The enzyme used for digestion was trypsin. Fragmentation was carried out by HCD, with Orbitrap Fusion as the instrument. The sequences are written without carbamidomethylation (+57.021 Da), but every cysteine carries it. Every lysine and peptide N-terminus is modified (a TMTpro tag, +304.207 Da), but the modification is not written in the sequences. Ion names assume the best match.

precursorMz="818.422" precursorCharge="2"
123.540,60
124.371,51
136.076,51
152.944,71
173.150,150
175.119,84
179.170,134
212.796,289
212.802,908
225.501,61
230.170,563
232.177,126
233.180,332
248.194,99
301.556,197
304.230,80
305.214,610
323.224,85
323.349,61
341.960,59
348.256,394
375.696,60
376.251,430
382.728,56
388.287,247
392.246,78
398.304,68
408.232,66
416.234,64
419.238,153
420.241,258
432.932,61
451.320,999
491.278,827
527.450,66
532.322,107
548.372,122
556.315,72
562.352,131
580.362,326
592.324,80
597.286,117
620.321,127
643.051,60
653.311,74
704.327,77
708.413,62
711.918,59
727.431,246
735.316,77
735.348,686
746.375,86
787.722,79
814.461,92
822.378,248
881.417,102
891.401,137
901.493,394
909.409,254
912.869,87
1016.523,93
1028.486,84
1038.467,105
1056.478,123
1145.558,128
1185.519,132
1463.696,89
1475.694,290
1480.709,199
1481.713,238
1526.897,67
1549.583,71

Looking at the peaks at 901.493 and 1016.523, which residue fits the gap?
Subtraction gives 115.030, which matches the residue mass of aspartate (D) (115.027).

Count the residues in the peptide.
Its length is 9 residues.

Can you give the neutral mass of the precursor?
That works out to 1634.829 Da: (m/z − 1.00728) × 2.

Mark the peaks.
{"y1": 451.320, "y2": 580.362, "y3": 727.431, "y4": 814.461, "y5": 901.493, "y6": 1016.523, "y7": 1145.558, "b1": 376.251, "b2": 491.278, "b3": 620.321, "b4": 735.348, "b5": 822.378, "b6": 909.409, "b7": 1056.478, "b8": 1185.519, "y2-H2O": 562.352, "b6-H2O": 891.401, "b7-H2O": 1038.467, "a1": 348.256, "a3": 592.324, "a6": 881.417, "a7": 1028.486, "tag ion": 305.214}

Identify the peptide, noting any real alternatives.
ADEDSSFEK, 99%

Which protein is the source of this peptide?
V-set and transmembrane domain containing 4 (Vstm4, A0A8I6GM81), residues 271 to 279.

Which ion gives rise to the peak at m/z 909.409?
m/z 909.409 is assigned as b6, that is, the first 6 residues (ADEDSS), charge 1+.

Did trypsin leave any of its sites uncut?
No, none.

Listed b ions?
b1, b2, b3, b4, b5, b6, b7 and b8.